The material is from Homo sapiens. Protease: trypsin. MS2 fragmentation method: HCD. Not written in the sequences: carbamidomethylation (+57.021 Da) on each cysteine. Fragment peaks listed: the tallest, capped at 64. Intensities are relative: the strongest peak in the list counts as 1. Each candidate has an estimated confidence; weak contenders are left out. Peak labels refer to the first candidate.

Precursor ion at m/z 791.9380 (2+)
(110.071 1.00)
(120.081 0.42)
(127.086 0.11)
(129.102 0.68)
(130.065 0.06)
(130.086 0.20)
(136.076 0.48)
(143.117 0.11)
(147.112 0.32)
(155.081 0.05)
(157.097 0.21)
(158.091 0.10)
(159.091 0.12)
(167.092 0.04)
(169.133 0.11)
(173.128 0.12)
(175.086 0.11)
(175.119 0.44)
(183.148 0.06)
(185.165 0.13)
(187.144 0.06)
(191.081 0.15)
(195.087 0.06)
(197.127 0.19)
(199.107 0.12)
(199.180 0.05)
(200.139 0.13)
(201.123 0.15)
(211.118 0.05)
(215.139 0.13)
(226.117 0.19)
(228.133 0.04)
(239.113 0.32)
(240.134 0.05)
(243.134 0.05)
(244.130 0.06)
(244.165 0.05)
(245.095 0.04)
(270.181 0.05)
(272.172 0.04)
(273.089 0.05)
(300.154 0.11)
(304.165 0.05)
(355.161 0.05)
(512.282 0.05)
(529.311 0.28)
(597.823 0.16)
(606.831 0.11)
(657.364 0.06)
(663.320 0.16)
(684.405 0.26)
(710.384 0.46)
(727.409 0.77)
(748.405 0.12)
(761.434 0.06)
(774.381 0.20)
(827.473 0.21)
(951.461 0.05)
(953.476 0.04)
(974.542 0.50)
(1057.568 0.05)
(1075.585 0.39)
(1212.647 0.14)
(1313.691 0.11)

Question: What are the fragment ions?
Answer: 110.071 = imm H | 129.102 = a(1) | 974.542 = y(9) | 175.119 = y(1) | 120.081 = imm F | 1075.585 = y(10) | 239.113 = TH internal | 529.311 = y(5) | 827.473 = y(8) | 157.097 = b(1) | 197.127 = LT-H2O internal | 226.117 = QP internal | 597.823 = y(11)-H2O^2 | 201.123 = LS internal | 1212.647 = y(11) | 215.139 = LT internal | 173.128 = LS-CO internal | 1313.691 = y(12) | 606.831 = y(11)^2 | 127.086 = PG-CO internal | 158.091 = y(1)-NH3 | 657.364 = y(6) | 187.144 = LT-CO internal | 211.118 = TH-CO internal | 270.181 = b(2) | 155.081 = PG internal | 512.282 = y(5)-NH3

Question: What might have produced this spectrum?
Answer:
* (carb)-LLTHTFVAQPGLSR, near certain, 99%

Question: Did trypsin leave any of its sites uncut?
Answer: Missed cleavages: none.

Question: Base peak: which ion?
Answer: The peak at m/z 110.071 belongs to imm H, i.e. the immonium ion of histidine.

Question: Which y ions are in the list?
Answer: y1, y5, y6, y8, y9, y10, y11 and y12.

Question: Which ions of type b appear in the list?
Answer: b1 and b2.